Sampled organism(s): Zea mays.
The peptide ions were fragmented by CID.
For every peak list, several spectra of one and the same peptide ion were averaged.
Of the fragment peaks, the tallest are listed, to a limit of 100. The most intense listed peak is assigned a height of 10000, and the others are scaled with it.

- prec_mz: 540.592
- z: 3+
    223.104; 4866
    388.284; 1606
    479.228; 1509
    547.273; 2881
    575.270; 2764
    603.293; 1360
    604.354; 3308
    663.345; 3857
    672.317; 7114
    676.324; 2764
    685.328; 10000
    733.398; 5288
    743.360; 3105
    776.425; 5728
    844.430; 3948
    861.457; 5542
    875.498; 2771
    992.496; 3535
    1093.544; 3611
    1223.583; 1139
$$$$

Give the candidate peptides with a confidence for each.
SYFETMQESELKK [0.99]

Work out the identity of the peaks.
a2 223.104, y3 388.284, y9++ 547.273, y5 604.354, y11-H2O++ 676.324, y11++ 685.328, y6 733.398, y7-NH3 844.430, y7 861.457, y8 992.496, y9 1093.544